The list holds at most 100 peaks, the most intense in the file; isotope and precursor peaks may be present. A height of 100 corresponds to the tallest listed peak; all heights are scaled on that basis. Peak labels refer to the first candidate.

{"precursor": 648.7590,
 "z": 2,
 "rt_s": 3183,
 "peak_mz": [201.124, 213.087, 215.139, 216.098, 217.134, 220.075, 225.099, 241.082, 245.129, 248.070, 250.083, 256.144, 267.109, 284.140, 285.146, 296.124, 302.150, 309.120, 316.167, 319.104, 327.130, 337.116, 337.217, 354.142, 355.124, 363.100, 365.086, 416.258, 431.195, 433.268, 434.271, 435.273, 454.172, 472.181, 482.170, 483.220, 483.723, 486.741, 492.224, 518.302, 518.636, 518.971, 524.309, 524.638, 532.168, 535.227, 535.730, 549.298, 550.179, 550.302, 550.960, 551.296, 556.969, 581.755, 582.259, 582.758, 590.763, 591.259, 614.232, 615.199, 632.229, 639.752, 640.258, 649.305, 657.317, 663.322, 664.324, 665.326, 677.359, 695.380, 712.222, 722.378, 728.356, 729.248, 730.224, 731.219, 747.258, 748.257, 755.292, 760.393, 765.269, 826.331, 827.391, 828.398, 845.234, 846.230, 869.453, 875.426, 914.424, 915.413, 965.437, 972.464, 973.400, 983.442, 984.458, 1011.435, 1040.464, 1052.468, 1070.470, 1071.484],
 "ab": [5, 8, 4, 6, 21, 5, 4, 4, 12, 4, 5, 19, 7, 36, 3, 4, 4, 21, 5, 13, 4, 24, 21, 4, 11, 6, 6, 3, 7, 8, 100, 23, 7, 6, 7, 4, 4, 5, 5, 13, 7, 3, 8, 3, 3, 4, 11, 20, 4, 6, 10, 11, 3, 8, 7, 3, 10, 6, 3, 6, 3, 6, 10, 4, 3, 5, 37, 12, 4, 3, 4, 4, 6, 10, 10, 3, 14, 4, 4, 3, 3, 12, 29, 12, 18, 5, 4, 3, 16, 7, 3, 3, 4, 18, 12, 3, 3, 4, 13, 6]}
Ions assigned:
* 434.271 = y3
* 664.324 = y5
* 827.391 = y6
* 435.273 = y3 13C
* 337.217 = y2
* 549.298 = y4
* 845.234 = b7-H2O
* 983.442 = y8-H3PO4
* 914.424 = y7
* 1070.470 = y9-H3PO4
* 665.326 = y5 13C
* 828.398 = y6 13C
* 365.086 = b3-H2O
* 639.752 = p-H2O++
* 216.098 = b2
* 550.302 = y4 13C
* 846.230 = b7-H2O 13C
* 492.224 = y8-H3PO4++
* 765.269 = b7-H3PO4
* 416.258 = y3-H2O
Shortlist: {"QSS(+79.97)SYDDPWK(+4.03)": 0.98}
Modifications: phosphorylation on S3 and a SILAC label on K10 | Precursor mass error: +1.9 ppm | Cleavages seen: 7 of 9 | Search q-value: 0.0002 | Protein: RalBP1-associated Eps domain-containing protein 1 (REPS1, Q96D71) | Location: 271-280 | Precursor neutral mass: 1295.503 Da | Order not shown by the fragments: Q1-S2, W9-K10

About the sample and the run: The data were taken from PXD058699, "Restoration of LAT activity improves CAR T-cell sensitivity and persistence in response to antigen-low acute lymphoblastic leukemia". The specimen is from Homo sapiens. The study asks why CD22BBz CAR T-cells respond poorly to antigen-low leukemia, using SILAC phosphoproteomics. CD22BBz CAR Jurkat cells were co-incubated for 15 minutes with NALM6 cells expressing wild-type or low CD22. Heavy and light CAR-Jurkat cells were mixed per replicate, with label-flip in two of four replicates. Sample details: strain: Jurkat (CD22BBz CAR clone) co-incubated with NALM6; material: cells; time: 15 min co-incubation; extract: phosphopeptides (TiO2 and Fe-NTA enrichment); fraction: high pH fraction 6. Proteolysis was carried out with trypsin. The peptide ions were fragmented by HCD; the mass spectrometer was Q Exactive HF-X.